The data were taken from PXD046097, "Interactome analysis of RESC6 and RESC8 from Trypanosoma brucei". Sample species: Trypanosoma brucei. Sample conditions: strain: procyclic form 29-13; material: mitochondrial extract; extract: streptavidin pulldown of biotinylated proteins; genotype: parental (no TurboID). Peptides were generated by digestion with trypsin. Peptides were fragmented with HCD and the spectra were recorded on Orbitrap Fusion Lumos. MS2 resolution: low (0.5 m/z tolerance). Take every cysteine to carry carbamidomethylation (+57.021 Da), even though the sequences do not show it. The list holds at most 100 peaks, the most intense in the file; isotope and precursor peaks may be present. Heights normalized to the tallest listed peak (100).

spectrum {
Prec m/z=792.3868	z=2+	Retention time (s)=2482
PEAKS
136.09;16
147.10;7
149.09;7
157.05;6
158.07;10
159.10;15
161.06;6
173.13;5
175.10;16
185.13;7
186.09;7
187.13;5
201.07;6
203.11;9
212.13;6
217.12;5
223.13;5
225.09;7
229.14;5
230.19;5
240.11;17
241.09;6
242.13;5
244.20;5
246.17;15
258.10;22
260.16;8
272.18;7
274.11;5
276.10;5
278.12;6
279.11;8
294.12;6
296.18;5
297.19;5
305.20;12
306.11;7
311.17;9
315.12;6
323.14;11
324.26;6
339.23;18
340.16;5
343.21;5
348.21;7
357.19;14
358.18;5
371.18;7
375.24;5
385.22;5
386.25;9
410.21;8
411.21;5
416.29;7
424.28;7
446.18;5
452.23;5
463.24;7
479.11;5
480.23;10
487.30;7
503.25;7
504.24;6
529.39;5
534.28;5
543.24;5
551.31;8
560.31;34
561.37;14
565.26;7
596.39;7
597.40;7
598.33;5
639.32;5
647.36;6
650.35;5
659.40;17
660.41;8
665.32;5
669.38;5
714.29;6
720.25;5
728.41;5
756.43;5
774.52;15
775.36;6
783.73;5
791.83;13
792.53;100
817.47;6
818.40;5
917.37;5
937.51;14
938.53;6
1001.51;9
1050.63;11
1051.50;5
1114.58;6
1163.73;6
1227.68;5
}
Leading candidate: EQVILGTEYAGEM[+15.9949]K, 0.99
Elemental formula: C68H110N16O25S | Theoretical neutral mass: 1582.7549 Da | Matched intensity: 21% | Cleavages seen: 9 of 13 | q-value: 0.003 | Source protein: Phosphoenolpyruvate carboxykinase (ATP), glycosomal (P13735) | Location: 172-185 | Species: Trypanosoma brucei
Fragment ions:
136.09	immonium Y
147.10	y(1)
230.19	a(2)
240.11	b(2)-H2O
258.10	b(2)
276.10	y(2)-H2O
294.12	y(2)
339.23	b(3)-H2O
357.19	b(3)
452.23	b(4)-H2O
463.24	y(4)-NH3
480.23	y(4)
534.28	y(5)-NH3
551.31	y(5)
565.26	b(5)-H2O
714.29	y(6)
783.73	precursor-H2O 2+
1001.51	y(9)
1114.58	y(10)
1227.68	y(11)